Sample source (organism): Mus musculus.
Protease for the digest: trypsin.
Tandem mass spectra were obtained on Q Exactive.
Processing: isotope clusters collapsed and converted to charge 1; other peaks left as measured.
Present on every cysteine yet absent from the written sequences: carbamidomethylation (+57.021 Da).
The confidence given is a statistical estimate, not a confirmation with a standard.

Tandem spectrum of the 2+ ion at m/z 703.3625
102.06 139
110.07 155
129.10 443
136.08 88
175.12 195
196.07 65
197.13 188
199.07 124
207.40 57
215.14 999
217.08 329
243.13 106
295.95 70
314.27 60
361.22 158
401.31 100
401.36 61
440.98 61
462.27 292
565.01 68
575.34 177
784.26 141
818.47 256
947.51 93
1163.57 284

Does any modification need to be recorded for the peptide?
None.

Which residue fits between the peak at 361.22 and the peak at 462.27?
A difference of 101.05 is observed; it matches threonine (T), residue mass 101.05.

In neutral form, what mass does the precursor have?
1404.710 Da. Working: subtract the proton mass 1.00728 from the m/z, then multiply by 2.

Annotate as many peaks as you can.
175.12 y(1), 361.22 y(3), 462.27 y(4), 575.34 y(5), 818.47 y(7), 947.51 y(8), 1163.57 y(10), 243.13 b(2), 102.06 a(1), 215.14 a(2), 199.07 int(SE-H2O), 217.08 int(SE)

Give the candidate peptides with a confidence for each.
ELSEEDKLTVSR - very strong, 99%

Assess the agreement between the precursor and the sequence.
The computed m/z is 703.3621; the error is therefore +0.6 ppm.

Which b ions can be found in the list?
b2.

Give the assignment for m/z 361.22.
The peak at m/z 361.22 belongs to y(3), i.e. the last 3 residues (VSR), charge 1+.

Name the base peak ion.
m/z 215.14 is identified as a(2), representing the first 2 residues (EL), charge 1+, minus CO.